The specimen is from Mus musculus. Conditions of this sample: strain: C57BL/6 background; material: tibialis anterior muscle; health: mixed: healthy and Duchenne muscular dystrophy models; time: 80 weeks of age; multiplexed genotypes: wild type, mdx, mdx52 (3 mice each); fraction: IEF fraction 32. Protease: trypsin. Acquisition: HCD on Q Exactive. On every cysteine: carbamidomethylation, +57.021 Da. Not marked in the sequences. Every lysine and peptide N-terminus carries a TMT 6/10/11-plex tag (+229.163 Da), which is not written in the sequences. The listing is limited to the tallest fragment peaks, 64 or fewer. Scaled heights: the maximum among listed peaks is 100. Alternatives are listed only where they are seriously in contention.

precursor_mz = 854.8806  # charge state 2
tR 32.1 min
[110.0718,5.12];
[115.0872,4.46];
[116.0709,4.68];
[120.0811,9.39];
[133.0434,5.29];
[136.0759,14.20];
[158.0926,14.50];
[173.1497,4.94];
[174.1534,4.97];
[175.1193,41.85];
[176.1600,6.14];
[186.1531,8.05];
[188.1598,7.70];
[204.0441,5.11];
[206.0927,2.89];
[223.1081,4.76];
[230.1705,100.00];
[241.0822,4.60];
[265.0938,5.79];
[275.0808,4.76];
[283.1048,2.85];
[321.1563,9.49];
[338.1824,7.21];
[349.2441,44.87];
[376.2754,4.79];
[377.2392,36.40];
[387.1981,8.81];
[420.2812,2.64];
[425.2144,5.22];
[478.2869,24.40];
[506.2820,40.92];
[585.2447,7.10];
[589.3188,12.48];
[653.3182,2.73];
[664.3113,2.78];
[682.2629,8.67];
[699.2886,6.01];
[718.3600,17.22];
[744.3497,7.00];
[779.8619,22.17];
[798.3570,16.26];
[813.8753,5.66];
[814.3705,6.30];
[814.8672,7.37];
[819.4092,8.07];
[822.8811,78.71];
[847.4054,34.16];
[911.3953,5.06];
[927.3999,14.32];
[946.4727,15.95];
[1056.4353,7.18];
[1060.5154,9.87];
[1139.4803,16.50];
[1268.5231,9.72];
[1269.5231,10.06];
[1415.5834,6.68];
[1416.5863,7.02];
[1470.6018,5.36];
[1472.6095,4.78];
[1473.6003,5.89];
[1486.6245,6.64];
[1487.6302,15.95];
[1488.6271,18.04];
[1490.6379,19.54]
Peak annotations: 230.17 = whole tag | 822.88 = parent-CH4SO 2+ | 349.24 = a1 | 175.12 = y1 | 506.28 = b2 | 377.24 = b1 | 847.41 = b5-CH4SO | 478.29 = a2 | 718.36 = b4-CH4SO | 1139.48 = y9-CH4SO | 798.36 = y6 | 946.47 = b6-CH4SO | 158.09 = y1-NH3 | 927.40 = y7 | 136.08 = imm Y | 589.32 = b3-CH4SO | 1269.52 = y10-CH4SO isotope | 1060.52 = b7-CH4SO | 1268.52 = y10-CH4SO | 321.16 = y2-NH3 | 120.08 = imm F | 682.26 = y5-NH3 | 338.18 = y2 | 1056.44 = y8 | 585.24 = y4 | 699.29 = y5 | 133.04 = imm C(cam) | 425.21 = y3 | 911.40 = b5 | 653.32 = b3
First choice: FEM[+15.9949]EEVNCSYR
Assignment confidence: very high
Molecular formula: C69[13C]4H110N17[15N]O25S2
Share of listed intensity explained: 72%
Residues the ladder does not order: none